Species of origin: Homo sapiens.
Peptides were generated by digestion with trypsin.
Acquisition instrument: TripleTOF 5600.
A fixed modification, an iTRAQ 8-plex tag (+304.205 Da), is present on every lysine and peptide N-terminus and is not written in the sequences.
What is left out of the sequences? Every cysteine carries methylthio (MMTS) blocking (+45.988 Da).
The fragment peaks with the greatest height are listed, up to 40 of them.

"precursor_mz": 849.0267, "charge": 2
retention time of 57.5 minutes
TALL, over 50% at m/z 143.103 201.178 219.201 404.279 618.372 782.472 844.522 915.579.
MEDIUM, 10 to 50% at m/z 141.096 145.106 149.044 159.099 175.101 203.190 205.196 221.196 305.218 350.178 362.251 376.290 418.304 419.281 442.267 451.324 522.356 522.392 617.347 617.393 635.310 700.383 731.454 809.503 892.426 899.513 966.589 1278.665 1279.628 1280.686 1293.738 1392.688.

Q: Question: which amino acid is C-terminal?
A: Lysine, symbol K.

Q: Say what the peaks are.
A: 451.324 y1, 522.356 y2, 782.472 y4, 966.589 y6, 404.279 b1, 618.372 b3, 731.454 b4, 915.579 b6, 376.290 a1

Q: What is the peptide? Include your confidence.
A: VVDLLAPYAK
Probability: 0.99
Runners-up: none found

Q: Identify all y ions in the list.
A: y1, y2, y4 and y6.

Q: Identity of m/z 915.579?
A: m/z 915.579: b6, the first 6 residues (VVDLLA), charge 1+.

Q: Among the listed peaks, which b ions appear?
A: b1, b3, b4 and b6.

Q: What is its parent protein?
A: ATP synthase F(1) complex subunit beta, mitochondrial (ATP5F1B, P06576), residues 189 to 198.